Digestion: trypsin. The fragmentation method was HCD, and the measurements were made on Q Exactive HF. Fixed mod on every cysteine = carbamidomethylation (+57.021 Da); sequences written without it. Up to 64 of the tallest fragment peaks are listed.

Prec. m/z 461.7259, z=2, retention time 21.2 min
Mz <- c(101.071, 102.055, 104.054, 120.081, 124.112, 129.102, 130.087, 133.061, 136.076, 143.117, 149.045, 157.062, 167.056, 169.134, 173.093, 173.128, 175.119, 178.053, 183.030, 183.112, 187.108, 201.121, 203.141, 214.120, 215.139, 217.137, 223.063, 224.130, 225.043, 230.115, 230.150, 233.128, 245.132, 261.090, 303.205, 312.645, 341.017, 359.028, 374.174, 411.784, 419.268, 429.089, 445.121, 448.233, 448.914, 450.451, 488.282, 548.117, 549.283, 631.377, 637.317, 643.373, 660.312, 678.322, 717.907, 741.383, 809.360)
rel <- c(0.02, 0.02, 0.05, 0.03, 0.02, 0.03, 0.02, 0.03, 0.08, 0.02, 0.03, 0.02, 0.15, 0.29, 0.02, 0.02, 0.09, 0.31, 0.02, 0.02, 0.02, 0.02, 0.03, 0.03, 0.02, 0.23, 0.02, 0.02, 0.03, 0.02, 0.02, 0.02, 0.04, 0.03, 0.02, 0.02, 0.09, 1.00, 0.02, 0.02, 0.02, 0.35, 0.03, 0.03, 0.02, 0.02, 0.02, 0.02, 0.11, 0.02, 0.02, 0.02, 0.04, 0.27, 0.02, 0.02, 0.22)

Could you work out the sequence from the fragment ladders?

The precursor at m/z 461.7259, charge 2+, has a neutral mass of 921.437 Da.

y-ion series, C-terminus onward, starting at 19.018 (water plus a proton):
y1 175.119: +156.101 = R
y3 448.233: +273.114 = possibly C(+57.02) + L/I, or S + W (order not shown)
y4 549.283: +101.050 = T
y5 678.322: +129.039 = E
y6 809.360: +131.038 = M
From the last y ion up to MH+: 113.08 = L/I

The b-ion series, read from the N-terminus, with a start of 1.007 (one proton):
b2 245.132: +244.125 = possibly F + P, or L/I + M (order not shown)
b3 374.174: +129.042 = E

What the steps support is LMET<273.114>R; they leave the rest open. L = Leu or Ile.

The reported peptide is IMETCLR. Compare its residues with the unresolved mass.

Gap 273.114 -> C[Carbamidomethyl]L (273.115)
The whole peptide comes to 921.441 Da, against 921.437 measured.

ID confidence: 98%
Peaks accounted for:
y5	678.32
a2	217.14
y6	809.36
y4	549.28
y1	175.12
imm. M	104.05
b2	245.13
y5-H2O	660.31
y3	448.23
imm. E	102.06
b3	374.17